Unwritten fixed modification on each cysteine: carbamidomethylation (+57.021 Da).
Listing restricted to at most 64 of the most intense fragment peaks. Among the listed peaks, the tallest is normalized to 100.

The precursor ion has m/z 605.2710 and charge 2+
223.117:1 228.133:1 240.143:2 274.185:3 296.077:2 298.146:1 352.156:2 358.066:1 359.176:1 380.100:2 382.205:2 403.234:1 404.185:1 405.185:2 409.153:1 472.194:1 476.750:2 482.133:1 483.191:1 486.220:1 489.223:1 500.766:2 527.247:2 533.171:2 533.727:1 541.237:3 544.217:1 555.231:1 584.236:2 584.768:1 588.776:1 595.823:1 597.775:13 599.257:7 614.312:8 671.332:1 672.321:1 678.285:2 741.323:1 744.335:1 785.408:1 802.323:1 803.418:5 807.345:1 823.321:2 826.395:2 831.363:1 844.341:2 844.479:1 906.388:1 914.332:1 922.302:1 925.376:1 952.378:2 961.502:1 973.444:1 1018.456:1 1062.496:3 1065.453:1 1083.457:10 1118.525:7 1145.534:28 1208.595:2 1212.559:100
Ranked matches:
- M(ox)REVCDEVR (90%)
Mods: oxidation on M1 | Monoisotopic mass: 1208.5278 Da | Precursor error: -0.3 ppm | Bonds covered: 5 of 8 | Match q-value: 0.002 | Source protein: Serine hydroxymethyltransferase, mitochondrial (Shmt2, Q9CZN7) | Residues the ladder does not order: E3-V4, C5-D6, V8-R9
Explained peaks: [(274.185, "y2"), (403.234, "y3"), (678.285, "y5"), (906.388, "y7"), (1062.496, "y8"), (240.143, "b2-CH4SO"), (405.185, "a3")]

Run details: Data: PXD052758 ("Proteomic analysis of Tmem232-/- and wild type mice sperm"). Organism: Mus musculus. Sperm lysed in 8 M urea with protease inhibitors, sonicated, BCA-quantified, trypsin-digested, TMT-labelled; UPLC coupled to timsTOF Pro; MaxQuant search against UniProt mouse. The sample: material: sperm from caudal epididymis; time: 8 weeks old; multiplexed genotypes: Tmem232 knockout and wild type. Proteins were cut into peptides with trypsin. Recorded on timsTOF Pro. These are deconvoluted peaks, so an ion of higher charge, the precursor included, can appear at its 1+ m/z.